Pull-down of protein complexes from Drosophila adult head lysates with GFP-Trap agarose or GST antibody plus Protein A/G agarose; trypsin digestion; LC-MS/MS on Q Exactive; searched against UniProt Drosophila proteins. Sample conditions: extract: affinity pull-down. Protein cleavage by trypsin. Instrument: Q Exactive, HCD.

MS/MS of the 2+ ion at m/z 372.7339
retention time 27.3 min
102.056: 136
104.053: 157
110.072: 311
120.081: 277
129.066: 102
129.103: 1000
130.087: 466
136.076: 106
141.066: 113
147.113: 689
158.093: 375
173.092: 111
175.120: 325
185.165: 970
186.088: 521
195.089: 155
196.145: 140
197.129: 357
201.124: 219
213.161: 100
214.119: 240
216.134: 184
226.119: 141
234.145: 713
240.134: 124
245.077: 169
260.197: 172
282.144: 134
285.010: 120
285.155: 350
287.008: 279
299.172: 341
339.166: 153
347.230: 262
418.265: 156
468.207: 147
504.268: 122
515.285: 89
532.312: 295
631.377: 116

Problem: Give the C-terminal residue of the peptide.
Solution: Lysine, written K.

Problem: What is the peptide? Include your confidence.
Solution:
- LVNALSK, 95%

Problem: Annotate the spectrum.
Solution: y1-H2O+ 129.103, y1-NH3+ 130.087, y1+ 147.113, a2+ 185.165, y4-NH3++ 201.124, b2+ 213.161, y2-H2O+ 216.134, y2+ 234.145, internal VNA 285.155, internal NAL 299.172, y3+ 347.230, y4+ 418.265, y5-NH3+ 515.285, y5+ 532.312, y6+ 631.377

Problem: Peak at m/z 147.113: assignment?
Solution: m/z: 147.113 | Ion: y1+ | Description: the last residue (K), charge 1+

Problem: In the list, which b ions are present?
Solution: b2.

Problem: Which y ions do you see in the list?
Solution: y1, y2, y3, y4, y5 and y6.

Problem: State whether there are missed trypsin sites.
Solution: None present.